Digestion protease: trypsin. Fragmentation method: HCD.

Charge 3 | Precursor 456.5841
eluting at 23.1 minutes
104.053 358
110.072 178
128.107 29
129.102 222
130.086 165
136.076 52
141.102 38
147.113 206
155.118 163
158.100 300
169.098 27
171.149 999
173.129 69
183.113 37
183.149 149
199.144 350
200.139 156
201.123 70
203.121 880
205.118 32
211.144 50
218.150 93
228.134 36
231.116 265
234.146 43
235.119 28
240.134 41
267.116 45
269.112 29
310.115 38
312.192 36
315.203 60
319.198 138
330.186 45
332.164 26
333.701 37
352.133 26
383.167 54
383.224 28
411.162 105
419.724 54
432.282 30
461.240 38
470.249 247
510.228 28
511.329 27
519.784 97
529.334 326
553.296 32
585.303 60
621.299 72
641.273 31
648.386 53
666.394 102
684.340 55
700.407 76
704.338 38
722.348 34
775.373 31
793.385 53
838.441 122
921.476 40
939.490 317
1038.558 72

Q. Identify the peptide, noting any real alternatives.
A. VVMVTGDHPITAK (99%)

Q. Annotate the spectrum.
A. 147.113 y1; 218.150 y2; 319.198 y3; 432.282 y4; 529.334 y5; 666.394 y6; 333.701 y6++; 838.441 y8; 419.724 y8++; 939.490 y9; 470.249 y9++; 1038.558 y10; 519.784 y10++; 585.303 y11++; 199.144 b2; 330.186 b3; 129.102 y1-H2O; 130.086 y1-NH3; 200.139 y2-H2O; 201.123 y2-NH3; 511.329 y5-H2O; 648.386 y6-H2O; 921.476 y9-H2O; 461.240 y9-H2O++; 684.340 b7-H2O; 171.149 a2; 183.149 int PI-CO; 203.121 int VM-CO; 211.144 int PI; 231.116 int VM; 235.119 int HP; 310.115 int GDH; 312.192 int PIT; 332.164 int MVT; 411.162 int TGDH; 104.053 imm(M); 110.072 imm(H)